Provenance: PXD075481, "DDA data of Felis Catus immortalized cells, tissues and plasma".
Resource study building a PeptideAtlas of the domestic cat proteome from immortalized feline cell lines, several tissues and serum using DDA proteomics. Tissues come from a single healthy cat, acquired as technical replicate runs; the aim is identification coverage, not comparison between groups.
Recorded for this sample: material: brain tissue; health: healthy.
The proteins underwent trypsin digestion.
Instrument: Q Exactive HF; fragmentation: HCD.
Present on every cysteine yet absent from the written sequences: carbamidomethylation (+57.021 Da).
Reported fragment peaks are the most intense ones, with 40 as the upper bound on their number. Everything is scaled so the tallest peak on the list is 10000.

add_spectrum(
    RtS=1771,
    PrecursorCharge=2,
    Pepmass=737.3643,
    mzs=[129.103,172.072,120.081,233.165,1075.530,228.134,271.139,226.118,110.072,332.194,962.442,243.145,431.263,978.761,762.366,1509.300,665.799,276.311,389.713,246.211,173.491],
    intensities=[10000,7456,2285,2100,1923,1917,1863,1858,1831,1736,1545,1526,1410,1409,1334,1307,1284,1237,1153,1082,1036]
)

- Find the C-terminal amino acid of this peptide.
  It is lysine (K).

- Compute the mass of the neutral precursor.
  With 1.00728 as the proton mass, (m/z − 1.00728) × 2 = 1472.714 Da.

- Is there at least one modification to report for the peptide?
  Modifications to report: none.

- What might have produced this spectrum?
  GNVQLEASEDVGQK
Est. probability: 0.99

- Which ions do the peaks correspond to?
  y1-H2O+ (129.10), b2+ (172.07), a3+ (243.15), b3+ (271.14), y3+ (332.19), y4+ (431.26), y7+ (762.37), y9+ (962.44), y10+ (1075.53)

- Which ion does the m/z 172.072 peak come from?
  m/z 172.072 is b2+: the first 2 residues (GN), charge 1+.